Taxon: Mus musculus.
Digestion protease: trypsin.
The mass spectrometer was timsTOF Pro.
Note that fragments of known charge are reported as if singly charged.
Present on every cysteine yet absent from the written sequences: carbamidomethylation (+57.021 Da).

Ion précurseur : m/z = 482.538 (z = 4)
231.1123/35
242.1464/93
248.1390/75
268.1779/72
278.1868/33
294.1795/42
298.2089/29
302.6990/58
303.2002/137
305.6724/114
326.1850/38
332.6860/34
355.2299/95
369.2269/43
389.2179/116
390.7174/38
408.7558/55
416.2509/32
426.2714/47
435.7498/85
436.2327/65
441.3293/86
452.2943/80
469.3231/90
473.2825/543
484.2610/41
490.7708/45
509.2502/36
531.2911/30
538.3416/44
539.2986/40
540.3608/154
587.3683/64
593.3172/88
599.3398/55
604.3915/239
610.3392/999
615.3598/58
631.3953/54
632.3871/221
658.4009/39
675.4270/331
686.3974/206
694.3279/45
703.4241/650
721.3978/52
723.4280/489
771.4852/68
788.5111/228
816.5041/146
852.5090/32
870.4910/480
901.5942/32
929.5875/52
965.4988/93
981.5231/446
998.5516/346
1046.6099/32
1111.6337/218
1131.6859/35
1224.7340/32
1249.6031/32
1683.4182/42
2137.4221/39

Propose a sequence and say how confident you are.
KRLAYAIIQFLHGQLR - 99%

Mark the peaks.
b2-17 268.1779, AII internal 298.2089, y5(2+) 305.6724, IIQ internal 355.2299, IQF internal 389.2179, b7(2+) 408.7558, AIIQ internal 426.2714, y7(2+) 435.7498, a4 441.3293, b4-17 452.2943, b4 469.3231, y4 473.2825, y5-17 593.3172, a5 604.3915, y5 610.3392, b5-17 615.3598, b5 632.3871, a6 675.4270, b6-17 686.3974, b6 703.4241, y12-17(2+) 721.3978, y6 723.4280, a7 788.5111, b7 816.5041, y7 870.4910, a8 901.5942, b8 929.5875, y8-17 981.5231, y8 998.5516, y9 1111.6337